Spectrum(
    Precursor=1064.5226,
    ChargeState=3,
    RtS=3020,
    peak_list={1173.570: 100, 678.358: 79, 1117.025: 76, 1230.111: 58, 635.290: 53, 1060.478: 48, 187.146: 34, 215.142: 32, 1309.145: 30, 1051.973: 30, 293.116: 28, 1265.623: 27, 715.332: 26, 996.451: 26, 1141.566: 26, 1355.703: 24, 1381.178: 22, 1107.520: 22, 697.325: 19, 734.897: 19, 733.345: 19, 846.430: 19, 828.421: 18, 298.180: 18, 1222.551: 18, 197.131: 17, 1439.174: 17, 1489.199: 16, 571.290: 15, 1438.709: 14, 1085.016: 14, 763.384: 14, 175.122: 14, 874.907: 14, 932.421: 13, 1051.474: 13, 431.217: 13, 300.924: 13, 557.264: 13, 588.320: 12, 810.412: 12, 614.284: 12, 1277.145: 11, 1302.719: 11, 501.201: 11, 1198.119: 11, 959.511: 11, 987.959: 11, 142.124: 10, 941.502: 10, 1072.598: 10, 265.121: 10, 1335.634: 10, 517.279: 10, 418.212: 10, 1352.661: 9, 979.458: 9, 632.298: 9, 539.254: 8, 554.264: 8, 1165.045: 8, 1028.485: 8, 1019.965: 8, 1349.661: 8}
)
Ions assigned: {"y1": 175.12, "y5": 635.29, "y6": 763.38, "y8": 979.46, "y9": 1107.52, "y9^2": 554.26, "y10": 1222.55, "y11": 1335.63, "y14^2": 874.91, "y15^2": 932.42, "y16^2": 996.45, "y17^2": 1060.48, "y18^2": 1117.03, "y19^2": 1173.57, "y20^2": 1230.11, "y21^2": 1265.62, "y22^2": 1309.15, "y23^2": 1352.66, "y24^2": 1381.18, "y25^2": 1438.71, "y26^2": 1489.20, "b2": 215.14, "b4": 431.22, "b8": 733.35, "b9": 846.43, "b10": 959.51, "b11": 1072.60, "y5-CH4SO": 571.29, "y17-CH4SO^2": 1028.49, "y17-H2O^2": 1051.47, "y17-NH3^2": 1051.97, "y18-CH4SO^2": 1085.02, "y19-CH4SO^2": 1141.57, "y19-NH3^2": 1165.05, "y22-CH4SO^2": 1277.15, "b2-H2O": 197.13, "b3-H2O": 298.18, "b6-H2O": 557.26, "b8-H2O": 715.33, "b9-H2O": 828.42, "b10-H2O": 941.50, "a2": 187.15}
Peptide: LTTDGSSAILLQQDSYYIDQSEKPM[Oxidation]SER - firm, 99%
Modified residues: oxidation on M25
Molecular formula: C135H215N35O52S
Mass error: +15.1 ppm
Protein's organism: Leuconostoc gelidum
Residues the ladder does not order: L1-T2, S15-Y17, S21-E22, P24-E27

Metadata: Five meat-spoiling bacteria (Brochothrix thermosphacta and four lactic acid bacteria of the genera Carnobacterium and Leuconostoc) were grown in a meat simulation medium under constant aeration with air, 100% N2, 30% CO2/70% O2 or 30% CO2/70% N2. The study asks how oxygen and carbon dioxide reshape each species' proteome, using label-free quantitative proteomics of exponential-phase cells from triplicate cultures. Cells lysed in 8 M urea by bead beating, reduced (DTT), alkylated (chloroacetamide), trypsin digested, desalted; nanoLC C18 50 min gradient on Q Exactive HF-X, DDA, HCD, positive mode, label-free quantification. Sample conditions: material: bacterial cells; medium: meat simulation medium; time: exponential growth phase. The digesting enzyme was trypsin. Data were collected with HCD fragmentation on Q Exactive HF-X.